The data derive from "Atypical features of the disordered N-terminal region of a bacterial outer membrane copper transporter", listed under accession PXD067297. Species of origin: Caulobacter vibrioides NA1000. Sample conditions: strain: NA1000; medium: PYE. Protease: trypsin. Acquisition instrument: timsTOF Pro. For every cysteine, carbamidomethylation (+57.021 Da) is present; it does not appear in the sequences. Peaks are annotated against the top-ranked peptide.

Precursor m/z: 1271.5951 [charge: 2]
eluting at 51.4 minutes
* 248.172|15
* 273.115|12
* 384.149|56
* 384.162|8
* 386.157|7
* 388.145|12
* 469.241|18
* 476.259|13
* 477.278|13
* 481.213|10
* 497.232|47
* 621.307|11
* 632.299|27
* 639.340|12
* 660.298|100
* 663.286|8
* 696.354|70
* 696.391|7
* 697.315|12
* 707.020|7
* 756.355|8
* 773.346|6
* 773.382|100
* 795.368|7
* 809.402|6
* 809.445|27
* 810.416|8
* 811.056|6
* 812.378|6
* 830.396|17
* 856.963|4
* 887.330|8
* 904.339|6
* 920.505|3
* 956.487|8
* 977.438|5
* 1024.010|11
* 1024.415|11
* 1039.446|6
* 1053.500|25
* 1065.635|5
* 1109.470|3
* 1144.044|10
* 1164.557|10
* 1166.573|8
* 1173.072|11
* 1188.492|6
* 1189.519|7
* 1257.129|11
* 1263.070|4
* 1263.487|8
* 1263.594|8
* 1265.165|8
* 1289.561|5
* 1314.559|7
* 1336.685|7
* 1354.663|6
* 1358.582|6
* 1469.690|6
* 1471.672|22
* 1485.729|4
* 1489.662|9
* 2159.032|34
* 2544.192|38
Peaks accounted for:
mz,ion
476.259,y4
639.340,y5
696.354,y6
809.445,y7
1053.500,y9
1166.573,y10
1354.663,y12
2159.032,y19
1144.044,y20^2+
384.149,b4
497.232,b5
660.298,b6
773.382,b7
830.396,b8
1188.492,b11
1289.561,b12
1489.662,b14
1336.685,y12-H2O
756.355,b7-NH3
812.378,b8-H2O
1358.582,b13-H2O
1471.672,b14-H2O
469.241,a5
632.299,a6
1263.070,p-NH3^2+
273.115,int SGQ
Leading candidate: [Gln->pyro-Glu]-QSGQLYLGDNETSIDELGYDITK (confidence 0.99)
Calculated monoisotopic mass: 2541.1759 Da
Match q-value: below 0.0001
Source protein: TonB accessory protein exbD (exbD, A0A0H3C9Q8)
Residues: 73-95
Protein's organism: Caulobacter vibrioides
Residues whose order the peaks leave open: Q1-G3, D9-E11, D15-E16, D20-K23